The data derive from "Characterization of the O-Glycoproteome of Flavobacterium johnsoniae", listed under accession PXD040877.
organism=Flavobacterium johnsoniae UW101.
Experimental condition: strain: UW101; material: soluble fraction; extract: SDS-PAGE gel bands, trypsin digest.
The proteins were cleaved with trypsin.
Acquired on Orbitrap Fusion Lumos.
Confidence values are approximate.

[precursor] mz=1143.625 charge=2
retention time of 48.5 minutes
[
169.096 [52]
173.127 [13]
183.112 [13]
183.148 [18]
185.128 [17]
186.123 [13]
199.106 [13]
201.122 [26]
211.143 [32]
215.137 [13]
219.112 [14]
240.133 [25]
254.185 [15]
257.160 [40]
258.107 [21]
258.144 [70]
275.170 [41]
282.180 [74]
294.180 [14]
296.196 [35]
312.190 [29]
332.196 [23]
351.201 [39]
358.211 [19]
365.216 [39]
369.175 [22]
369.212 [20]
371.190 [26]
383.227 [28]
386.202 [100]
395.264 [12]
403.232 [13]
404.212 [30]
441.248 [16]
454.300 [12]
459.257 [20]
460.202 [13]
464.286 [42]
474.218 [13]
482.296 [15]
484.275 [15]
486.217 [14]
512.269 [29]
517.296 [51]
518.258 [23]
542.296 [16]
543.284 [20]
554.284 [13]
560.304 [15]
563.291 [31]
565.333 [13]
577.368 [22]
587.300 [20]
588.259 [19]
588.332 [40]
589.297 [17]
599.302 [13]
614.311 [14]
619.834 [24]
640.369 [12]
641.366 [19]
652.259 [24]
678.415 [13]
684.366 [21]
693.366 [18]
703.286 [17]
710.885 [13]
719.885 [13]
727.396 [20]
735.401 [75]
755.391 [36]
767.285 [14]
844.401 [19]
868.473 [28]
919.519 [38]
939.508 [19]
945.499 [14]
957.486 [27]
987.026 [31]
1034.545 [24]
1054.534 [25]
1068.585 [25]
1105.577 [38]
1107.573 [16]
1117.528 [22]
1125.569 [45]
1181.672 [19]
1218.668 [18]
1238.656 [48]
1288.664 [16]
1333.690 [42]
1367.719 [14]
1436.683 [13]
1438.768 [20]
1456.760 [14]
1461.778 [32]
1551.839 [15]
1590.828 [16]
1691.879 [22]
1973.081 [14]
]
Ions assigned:
275.170: y2 +QK
404.212: y3 +E
517.296: y4 +I
588.332: y5 +A
735.401: y6 +F
919.519: y8 +AI
1034.545: y9 +D
1105.577: y10 +A
1218.668: y11 +I
1333.690: y12 +D
1461.778: y13 +K
1590.828: y14 +E
1691.879: y15 +T
987.026: y18 2+ +PAL
201.122: b2 +IS
482.296: b5 +LPA
1068.585: b10
1181.672: b11 +I
1367.719: b13 +AD
684.366: b13 2+
1438.768: b14 +A
719.885: b14 2+
1551.839: b15 +I
257.160: y2-H2O
258.144: y2-NH3
386.202: y3-H2O
183.112: b2-H2O
296.196: b3-H2O
464.286: b5-H2O
577.368: b6-H2O
678.415: b7-H2O
710.885: b14-H2O 2+
173.127: a2
454.300: a5
169.096: int. PA
183.148: int. LP-CO
185.128: int. AL
211.143: int. LP
215.137: int. LT
219.112: int. FA
258.107: int. EQ
282.180: int. LPA
332.196: int. AIF
369.212: int. SLPA
371.190: int. IEQ
383.227: int. PALT
395.264: int. LPAL
403.232: int. AIFA
474.218: int. TEKD
512.269: int. PALTE
Peptide call: ISLPALTEKDIADAIFAIEQK - 99%
Mods: none
Matched intensity: 59%
Organism: Flavobacterium johnsoniae
Order taken from the database: I1-S2, P4-A5, Q20-K21